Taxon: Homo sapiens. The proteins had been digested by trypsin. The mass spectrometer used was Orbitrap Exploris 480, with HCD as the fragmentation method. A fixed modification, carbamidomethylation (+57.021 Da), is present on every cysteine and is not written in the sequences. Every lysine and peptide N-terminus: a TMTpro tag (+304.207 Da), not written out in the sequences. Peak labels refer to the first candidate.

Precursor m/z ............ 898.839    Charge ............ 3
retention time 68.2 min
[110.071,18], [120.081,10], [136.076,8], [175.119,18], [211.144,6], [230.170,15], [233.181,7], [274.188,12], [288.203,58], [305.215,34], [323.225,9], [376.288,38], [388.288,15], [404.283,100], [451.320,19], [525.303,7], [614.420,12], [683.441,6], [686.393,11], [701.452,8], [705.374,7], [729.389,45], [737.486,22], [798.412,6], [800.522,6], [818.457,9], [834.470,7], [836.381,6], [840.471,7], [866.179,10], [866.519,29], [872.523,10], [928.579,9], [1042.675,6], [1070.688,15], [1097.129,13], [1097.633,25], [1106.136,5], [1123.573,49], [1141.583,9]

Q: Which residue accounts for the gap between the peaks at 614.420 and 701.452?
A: The spacing comes out at 87.032. That corresponds to serine (S), residue mass 87.032.

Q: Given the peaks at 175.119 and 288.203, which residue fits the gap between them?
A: Delta = 113.084; match: leucine or isoleucine (L/I) (residue mass 113.084).

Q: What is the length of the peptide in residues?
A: 18 residues long.

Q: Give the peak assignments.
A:
mz,ion
175.119,y1+ +R
288.203,y2+ +I
729.389,y6+
404.283,b1+ +V
614.420,b3+ +PL
701.452,b4+ +S
800.522,b5+ +V
928.579,b6+ +Q
737.486,b8++ +LK
798.412,y7-H3PO4+
1123.573,y10-H3PO4+
1097.129,y17-H3PO4++
683.441,b4-H2O+
376.288,a1+
866.179,prec-H3PO4+++
211.144,int(PL)
525.303,int(PLSVQ)
305.215,whole tag
866.519,prec-H3PO4+++ 13C
1097.633,y17-H3PO4++ 13C

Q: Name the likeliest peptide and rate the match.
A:
1. VPLSVQLKPEVS(ph)PTQDIR [very high]